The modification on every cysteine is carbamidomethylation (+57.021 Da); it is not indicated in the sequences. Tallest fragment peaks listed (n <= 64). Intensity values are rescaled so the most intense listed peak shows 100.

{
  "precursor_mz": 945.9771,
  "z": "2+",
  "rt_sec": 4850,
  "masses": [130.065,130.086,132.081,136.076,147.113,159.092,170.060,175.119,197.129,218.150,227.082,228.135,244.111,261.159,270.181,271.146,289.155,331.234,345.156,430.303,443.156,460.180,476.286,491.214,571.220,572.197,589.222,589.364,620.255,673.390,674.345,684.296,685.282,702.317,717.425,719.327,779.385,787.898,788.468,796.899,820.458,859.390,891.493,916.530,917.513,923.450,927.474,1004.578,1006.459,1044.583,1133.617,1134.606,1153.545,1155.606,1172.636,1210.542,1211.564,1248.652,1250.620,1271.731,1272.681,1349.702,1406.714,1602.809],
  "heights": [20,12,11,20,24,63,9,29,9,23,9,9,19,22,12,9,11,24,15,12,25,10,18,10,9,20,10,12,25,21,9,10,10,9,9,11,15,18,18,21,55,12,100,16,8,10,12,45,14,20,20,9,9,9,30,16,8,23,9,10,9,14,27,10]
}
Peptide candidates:
1. [+42.0106]-VFSDEVQQQAQLSTIR | 85%
Modifications: acetylation on the N-terminus; Precursor error: -4.6 ppm; Share of listed intensity explained: 23%; Measured neutral mass: 1889.940 Da
What each peak is: y1 (175.119), y4 (476.286), y5 (589.364), y6 (717.425), y7 (788.468), y8 (916.530), y9 (1044.583), y10 (1172.636), y14 (1602.809), b2 (289.155), b4 (491.214), b5 (620.255), b6 (719.327), y10-NH3 (1155.606), b2-H2O (271.146), a2 (261.159)

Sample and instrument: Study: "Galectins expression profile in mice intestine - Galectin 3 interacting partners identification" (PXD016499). The sample material stems from Mus musculus. Proteins were proteolysed with trypsin. Fragmentation method: HCD.